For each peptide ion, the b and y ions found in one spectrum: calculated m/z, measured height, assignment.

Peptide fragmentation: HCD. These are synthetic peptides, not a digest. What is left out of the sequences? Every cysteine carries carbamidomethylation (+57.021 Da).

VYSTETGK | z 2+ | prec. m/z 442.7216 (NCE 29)
147.113 9 y1
204.134 10 y2
263.139 12 b2
305.182 23 y3
393.187 1 y7^2
434.225 10 y4
535.272 10 y5
622.304 100 y6
785.368 40 y7

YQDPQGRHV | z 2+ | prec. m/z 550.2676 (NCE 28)
292.129 32 b2
347.193 27 y6^2
404.707 10 y7^2
407.156 34 b3
468.268 5 y4
468.736 10 y8^2
491.728 12 b8^2
596.326 6 y5
693.379 100 y6
808.406 58 y7
845.390 5 b7

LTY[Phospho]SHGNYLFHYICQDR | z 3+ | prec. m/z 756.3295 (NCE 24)
175.119 41 y1
215.139 11 b2
458.169 21 b3
496.224 55 y7^2
545.201 26 b4
569.759 37 y8^2
578.235 34 y4
626.301 12 y9^2
638.774 6 b10^2
682.260 31 b5
691.319 66 y5
707.303 92 b11^2
739.281 10 b6
788.835 67 b12^2
793.364 89 y12^2
845.377 12 b13^2
854.383 100 y6
861.894 54 y13^2
905.410 39 y14^2
991.441 42 y7
1016.387 6 b8
1026.925 66 y15^2
1046.935 48 b16^2
1077.449 8 y16^2
1129.471 23 b9
1138.510 19 y8
1276.540 30 b10

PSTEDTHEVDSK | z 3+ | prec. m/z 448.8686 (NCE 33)
147.113 19 y1
185.092 16 b2
234.145 100 y2
286.140 2 b3
349.172 11 y3
357.674 7 y6^2
384.662 7 b7^2
408.198 10 y7^2
415.182 3 b4
448.240 10 y4
449.183 12 b8^2
465.712 3 y8^2
498.717 2 b9^2
530.209 11 b5
556.231 10 b10^2
577.283 16 y5
580.757 11 y10^2
624.273 15 y11^2
631.257 2 b6
714.342 8 y6
768.316 2 b7
815.389 5 y7
930.416 9 y8
1059.459 6 y9

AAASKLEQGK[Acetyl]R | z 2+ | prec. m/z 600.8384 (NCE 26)
143.081 15 b2
175.119 14 y1
214.119 8 b3
301.151 22 b4
402.246 22 y3
429.246 9 b5
450.767 22 y7^2
494.283 49 y8^2
529.801 51 y9^2
530.305 43 y4
542.330 17 b6
565.320 6 y10^2
659.347 55 y5
671.372 19 b7
772.431 100 y6
900.526 21 y7
987.558 22 y8

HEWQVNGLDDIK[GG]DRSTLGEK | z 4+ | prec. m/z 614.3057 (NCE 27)
147.113 3 y1
267.109 7 b2
291.127 18 b4^2
333.177 2 y3
340.661 5 b5^2
395.725 1 y7^2
397.683 2 b6^2
426.193 14 b7^2
453.188 5 b3
497.586 4 y12^3
535.281 6 y13^3
554.288 3 y14^3
574.307 9 y9^2
581.247 51 b4
592.302 6 y15^3
625.325 1 y16^3
630.849 12 y10^2
680.315 23 b5
688.362 26 y11^2
745.876 100 y12^2
794.358 4 b6
802.418 15 y13^2
830.929 47 y14^2
851.379 14 b7
887.950 49 y15^2
937.484 5 y16^2

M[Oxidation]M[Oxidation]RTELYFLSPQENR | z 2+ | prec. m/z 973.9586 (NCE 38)
175.119 85 y1
289.162 100 y2
418.204 14 y3
643.316 60 y5
730.348 83 y6
826.923 37 y13^2
843.432 56 y7
990.500 71 y8
1153.564 64 y9
1266.648 76 y10
1395.690 49 y11
1496.738 59 y12

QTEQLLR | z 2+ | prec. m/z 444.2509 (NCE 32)
175.119 100 y1
230.114 6 b2
288.203 83 y2
359.156 13 b3
401.287 81 y3
529.346 80 y4
658.388 99 y5
713.383 2 b6
759.436 34 y6